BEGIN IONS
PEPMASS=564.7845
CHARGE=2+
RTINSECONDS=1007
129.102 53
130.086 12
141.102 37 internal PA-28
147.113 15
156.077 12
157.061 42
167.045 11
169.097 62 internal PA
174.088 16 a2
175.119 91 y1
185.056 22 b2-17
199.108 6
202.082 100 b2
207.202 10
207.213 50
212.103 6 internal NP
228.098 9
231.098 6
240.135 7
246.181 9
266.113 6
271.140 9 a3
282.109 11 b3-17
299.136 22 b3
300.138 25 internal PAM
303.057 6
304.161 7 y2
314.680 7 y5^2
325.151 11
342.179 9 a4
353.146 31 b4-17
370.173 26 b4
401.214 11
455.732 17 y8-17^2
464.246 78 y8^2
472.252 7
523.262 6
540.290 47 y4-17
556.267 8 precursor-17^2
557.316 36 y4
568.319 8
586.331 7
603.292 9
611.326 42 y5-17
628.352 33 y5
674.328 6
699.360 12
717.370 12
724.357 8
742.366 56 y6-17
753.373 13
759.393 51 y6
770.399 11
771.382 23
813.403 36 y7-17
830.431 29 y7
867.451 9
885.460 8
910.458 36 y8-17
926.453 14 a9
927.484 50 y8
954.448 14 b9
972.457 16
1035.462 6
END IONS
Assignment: SNPAMAPRER [secure]
Modified residues: none | Theoretical neutral mass: 1127.5506 Da | Matched intensity: 70% | Bonds covered: 7 of 9 | Specificity: one end was not made by the enzyme

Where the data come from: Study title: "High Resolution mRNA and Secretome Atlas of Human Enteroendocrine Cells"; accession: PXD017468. Biological source: Homo sapiens. Proteins were proteolysed with trypsin. These are HCD spectra acquired on Q Exactive HF.